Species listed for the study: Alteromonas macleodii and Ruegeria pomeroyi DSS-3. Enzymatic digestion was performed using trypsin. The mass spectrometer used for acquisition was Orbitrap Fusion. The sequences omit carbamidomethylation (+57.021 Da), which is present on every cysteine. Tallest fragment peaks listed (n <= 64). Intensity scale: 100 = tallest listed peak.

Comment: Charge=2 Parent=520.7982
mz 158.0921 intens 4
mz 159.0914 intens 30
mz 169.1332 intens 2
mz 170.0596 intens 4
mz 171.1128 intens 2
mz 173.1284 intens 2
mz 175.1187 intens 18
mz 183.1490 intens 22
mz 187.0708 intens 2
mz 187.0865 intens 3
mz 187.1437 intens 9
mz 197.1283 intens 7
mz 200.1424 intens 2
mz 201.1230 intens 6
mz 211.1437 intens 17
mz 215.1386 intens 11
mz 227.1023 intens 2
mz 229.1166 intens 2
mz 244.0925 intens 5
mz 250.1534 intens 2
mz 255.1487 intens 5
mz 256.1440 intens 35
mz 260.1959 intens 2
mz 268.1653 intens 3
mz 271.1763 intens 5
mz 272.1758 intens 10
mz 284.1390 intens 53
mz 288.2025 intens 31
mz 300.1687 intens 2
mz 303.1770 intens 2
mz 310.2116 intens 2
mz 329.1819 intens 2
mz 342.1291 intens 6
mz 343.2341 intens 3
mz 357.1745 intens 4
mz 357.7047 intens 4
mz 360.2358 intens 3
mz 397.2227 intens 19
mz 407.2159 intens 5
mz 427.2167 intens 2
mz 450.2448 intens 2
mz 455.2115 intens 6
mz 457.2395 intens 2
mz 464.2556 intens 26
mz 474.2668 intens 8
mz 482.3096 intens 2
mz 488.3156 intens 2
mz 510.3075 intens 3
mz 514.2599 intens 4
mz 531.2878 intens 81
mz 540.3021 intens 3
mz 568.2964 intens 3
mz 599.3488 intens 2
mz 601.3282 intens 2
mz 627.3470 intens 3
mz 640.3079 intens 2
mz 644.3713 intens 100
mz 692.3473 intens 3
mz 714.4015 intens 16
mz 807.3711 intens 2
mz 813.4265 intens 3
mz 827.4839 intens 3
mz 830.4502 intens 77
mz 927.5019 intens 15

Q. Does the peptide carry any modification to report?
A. None.

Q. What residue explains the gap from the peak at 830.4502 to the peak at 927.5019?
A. Between the peaks lies a gap of 97.0517, matching proline (P), for which the residue mass is 97.0528.

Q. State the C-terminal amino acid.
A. Arginine (R).

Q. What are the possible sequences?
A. LPWLGGELR
Confidence: 99%

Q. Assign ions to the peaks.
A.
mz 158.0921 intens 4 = y1-NH3
mz 159.0914 intens 30 = imm. W
mz 169.1332 intens 2 = unknown
mz 170.0596 intens 4 = unknown
mz 171.1128 intens 2 = internal LG
mz 173.1284 intens 2 = unknown
mz 175.1187 intens 18 = y1
mz 183.1490 intens 22 = a2
mz 187.0708 intens 2 = internal GE
mz 187.0865 intens 3 = unknown
mz 187.1437 intens 9 = unknown
mz 197.1283 intens 7 = unknown
mz 200.1424 intens 2 = unknown
mz 201.1230 intens 6 = unknown
mz 211.1437 intens 17 = b2
mz 215.1386 intens 11 = unknown
mz 227.1023 intens 2 = unknown
mz 229.1166 intens 2 = unknown
mz 244.0925 intens 5 = internal GGE
mz 250.1534 intens 2 = unknown
mz 255.1487 intens 5 = unknown
mz 256.1440 intens 35 = internal PW-CO
mz 260.1959 intens 2 = unknown
mz 268.1653 intens 3 = unknown
mz 271.1763 intens 5 = y2-NH3
mz 272.1758 intens 10 = internal WL-CO
mz 284.1390 intens 53 = internal PW
mz 288.2025 intens 31 = y2
mz 300.1687 intens 2 = internal WL
mz 303.1770 intens 2 = unknown
mz 310.2116 intens 2 = unknown
mz 329.1819 intens 2 = unknown
mz 342.1291 intens 6 = unknown
mz 343.2341 intens 3 = unknown
mz 357.1745 intens 4 = internal LGGE
mz 357.7047 intens 4 = unknown
mz 360.2358 intens 3 = unknown
mz 397.2227 intens 19 = b3
mz 407.2159 intens 5 = y7-NH3²⁺
mz 427.2167 intens 2 = unknown
mz 450.2448 intens 2 = unknown
mz 455.2115 intens 6 = unknown
mz 457.2395 intens 2 = y4-NH3
mz 464.2556 intens 26 = y8²⁺
mz 474.2668 intens 8 = y4
mz 482.3096 intens 2 = a4
mz 488.3156 intens 2 = unknown
mz 510.3075 intens 3 = b4
mz 514.2599 intens 4 = y5-NH3
mz 531.2878 intens 81 = y5
mz 540.3021 intens 3 = unknown
mz 568.2964 intens 3 = unknown
mz 599.3488 intens 2 = unknown
mz 601.3282 intens 2 = unknown
mz 627.3470 intens 3 = y6-NH3
mz 640.3079 intens 2 = internal PWLGGE
mz 644.3713 intens 100 = y6
mz 692.3473 intens 3 = unknown
mz 714.4015 intens 16 = unknown
mz 807.3711 intens 2 = unknown
mz 813.4265 intens 3 = y7-NH3
mz 827.4839 intens 3 = unknown
mz 830.4502 intens 77 = y7
mz 927.5019 intens 15 = y8